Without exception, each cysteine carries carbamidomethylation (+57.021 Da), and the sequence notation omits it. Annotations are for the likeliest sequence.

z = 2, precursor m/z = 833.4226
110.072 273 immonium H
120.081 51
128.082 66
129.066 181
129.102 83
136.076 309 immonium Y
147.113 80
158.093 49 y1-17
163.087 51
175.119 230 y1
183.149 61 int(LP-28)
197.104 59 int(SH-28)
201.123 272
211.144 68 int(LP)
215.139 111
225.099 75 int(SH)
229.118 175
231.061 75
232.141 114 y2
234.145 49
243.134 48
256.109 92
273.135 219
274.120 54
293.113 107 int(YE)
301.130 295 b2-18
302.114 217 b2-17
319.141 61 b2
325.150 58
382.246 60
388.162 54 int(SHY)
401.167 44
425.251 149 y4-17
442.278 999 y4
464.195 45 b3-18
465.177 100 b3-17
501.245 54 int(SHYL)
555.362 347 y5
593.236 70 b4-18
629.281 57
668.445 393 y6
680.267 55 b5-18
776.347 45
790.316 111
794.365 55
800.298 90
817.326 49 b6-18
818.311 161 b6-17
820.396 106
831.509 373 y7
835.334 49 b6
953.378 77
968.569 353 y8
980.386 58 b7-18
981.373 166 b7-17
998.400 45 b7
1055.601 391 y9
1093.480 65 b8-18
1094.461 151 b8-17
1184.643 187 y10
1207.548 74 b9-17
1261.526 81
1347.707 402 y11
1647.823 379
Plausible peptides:
#1 QW[Trp->Kynurenin]YESHYLLPLGR (prob. 90%)
Modified residues: oxidation to kynurenine on W2
Molecular formula: C78H112N20O21
Monoisotopic mass: 1664.8311 Da
Share of listed intensity explained: 71%
Cleavages seen: 10 of 12
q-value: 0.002
Observed mass: 1664.831 Da

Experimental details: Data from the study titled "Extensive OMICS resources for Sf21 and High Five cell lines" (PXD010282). The study's record names Spodoptera frugiperda and Trichoplusia ni. Experimental condition: strain: Sf21; material: cells; extract: tryptic peptides, high pH reversed-phase prefractionated; method: MaxQuant Andromeda peak list, HCD FTMS. Digest: trypsin. Processing: isotope clusters collapsed and converted to charge 1; other peaks left as measured.